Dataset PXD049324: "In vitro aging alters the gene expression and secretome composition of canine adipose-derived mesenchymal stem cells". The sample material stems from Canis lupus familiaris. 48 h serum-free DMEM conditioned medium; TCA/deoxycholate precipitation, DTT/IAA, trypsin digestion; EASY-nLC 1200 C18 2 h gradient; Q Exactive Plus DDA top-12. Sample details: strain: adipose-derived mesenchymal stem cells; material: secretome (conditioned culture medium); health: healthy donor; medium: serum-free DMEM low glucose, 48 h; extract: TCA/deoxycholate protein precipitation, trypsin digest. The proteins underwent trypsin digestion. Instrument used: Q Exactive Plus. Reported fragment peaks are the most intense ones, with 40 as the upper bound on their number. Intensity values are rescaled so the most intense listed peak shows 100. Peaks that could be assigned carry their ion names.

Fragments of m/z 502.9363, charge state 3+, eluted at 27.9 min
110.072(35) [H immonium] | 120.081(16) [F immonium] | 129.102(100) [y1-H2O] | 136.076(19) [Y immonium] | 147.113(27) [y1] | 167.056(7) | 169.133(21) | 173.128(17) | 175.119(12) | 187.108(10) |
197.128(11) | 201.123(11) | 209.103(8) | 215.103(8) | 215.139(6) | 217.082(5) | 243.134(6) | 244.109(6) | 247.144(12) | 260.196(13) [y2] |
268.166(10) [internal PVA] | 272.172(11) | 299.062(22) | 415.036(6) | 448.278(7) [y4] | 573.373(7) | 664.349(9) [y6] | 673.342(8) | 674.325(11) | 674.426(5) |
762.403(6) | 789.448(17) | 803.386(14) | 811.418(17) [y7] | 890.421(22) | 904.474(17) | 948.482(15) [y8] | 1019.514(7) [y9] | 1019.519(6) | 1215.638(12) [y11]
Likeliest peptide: KYPVAHFTDSTLK
Reliability: confident, 99%
Also possible: none found
Modifications: none | Formula: C70H107N17O20 | Calculated mass: 1505.7878 Da | Cleavages seen: 8 of 12 | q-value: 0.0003 | Protein match: Serpin family G member 1 (SERPING1, A0A8P0NZC4) | Protein positions: 457-469 | Organism: Canis lupus